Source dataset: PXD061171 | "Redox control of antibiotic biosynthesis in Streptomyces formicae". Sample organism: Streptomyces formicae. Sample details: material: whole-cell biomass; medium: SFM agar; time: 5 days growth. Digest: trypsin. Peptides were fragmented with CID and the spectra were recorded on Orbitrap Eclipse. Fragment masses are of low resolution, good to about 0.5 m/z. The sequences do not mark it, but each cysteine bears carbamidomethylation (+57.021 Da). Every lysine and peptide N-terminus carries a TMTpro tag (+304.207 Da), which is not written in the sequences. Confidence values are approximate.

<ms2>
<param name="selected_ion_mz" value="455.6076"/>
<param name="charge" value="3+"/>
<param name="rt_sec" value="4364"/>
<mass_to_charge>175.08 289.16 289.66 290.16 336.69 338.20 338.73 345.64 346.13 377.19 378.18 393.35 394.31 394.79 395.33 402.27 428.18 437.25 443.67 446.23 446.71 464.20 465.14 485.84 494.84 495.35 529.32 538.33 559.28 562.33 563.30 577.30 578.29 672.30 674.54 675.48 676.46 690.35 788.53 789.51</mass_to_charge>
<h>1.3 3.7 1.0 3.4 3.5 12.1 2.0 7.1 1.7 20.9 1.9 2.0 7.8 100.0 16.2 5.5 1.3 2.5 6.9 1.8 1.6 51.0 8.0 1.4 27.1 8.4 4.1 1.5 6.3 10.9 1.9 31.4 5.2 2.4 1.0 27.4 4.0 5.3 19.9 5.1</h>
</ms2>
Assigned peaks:
- 394.79: b5^2
- 464.20: y4
- 577.30: y5
- 675.48: b4
- 494.84: b7^2
- 377.19: y3
- 788.53: b5
- 338.20: b4^2
- 562.33: b3
- 465.14: y4 iso1
- 345.64: y6^2
- 559.28: y5-18
- 402.27: y7^2
- 690.35: y6
- 578.29: y5 iso1
- 789.51: b5 iso1
- 529.32: b8-18^2
- 676.46: b4 iso1
- 289.16: y5^2
- 336.69: y6-18^2
- 393.35: y7-18^2
- 378.18: y3 iso1
- 563.30: b3 iso1
Proposed sequence: SAVLLLSSDR
Est. probability: 99%
Modified residues: only the fixed ones
Calculated monoisotopic mass: 1363.7996 Da
Bond coverage: 5 of 9
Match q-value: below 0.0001
From protein: ATP synthase gamma chain (atpG, A0A291QG19)
Location: 77-86
Protein's organism: Streptomyces formicae
Residues the ladder does not order: S1-V3, S8-R10